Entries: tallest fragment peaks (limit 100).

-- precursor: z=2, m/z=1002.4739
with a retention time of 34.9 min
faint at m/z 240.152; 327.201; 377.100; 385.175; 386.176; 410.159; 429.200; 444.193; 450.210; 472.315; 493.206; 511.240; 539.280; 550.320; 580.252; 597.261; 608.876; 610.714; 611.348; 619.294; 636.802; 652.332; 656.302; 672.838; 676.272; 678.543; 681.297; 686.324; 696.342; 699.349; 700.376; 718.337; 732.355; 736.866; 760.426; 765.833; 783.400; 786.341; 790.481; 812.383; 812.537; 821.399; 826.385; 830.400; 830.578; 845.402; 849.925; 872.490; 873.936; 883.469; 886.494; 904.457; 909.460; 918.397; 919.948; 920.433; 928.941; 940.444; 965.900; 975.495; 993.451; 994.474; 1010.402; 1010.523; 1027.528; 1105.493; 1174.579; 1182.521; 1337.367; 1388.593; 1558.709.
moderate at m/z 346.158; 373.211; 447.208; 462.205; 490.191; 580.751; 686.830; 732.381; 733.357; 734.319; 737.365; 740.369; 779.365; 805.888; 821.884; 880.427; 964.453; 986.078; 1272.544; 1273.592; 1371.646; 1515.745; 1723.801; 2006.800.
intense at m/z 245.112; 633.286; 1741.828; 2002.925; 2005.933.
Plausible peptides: {"TC(cam)DIKDPSQNIVWTTPE": "99%"}
Modifications: carbamidomethylation on C2; Formula: C86H134N22O31S; Calculated mass: 2002.9306 Da; Explained intensity: 36%; Bond coverage: 9 of 16; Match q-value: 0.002; Protein match: Electron transfer flavoprotein-ubiquinone oxidoreductase (fzeA, A0A0H3C7Z9); Protein positions: 532-548; Protein's organism: Caulobacter vibrioides; Precursor neutral mass: 2002.933 Da; Order taken from the database: T1-I4, K5-P7, S8-N10
Ion assignments:
y_2	245.112
int(NIV)	327.201
y_3	346.158
y_4-H2O	429.200
y_4	447.208
b_4	490.191
b_10^2	580.252
y_5	633.286
b_11^2	636.802
b_12^2	686.324
y_6	732.355
b_13^2	779.365
y_14-NH3^2	805.888
b_15^2	880.427
b_16-H2O^2	919.948
b_16-NH3^2	920.433
b_16^2	928.941
parent-H2O^2	993.451
y_10	1174.579
b_12	1371.646
b_15-H2O	1741.828

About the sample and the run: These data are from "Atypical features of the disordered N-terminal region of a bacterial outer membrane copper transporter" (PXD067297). Origin (species): Caulobacter vibrioides NA1000. Sample conditions: strain: NA1000; medium: PYE. Digestion was done with trypsin. Instrument of acquisition: timsTOF Pro.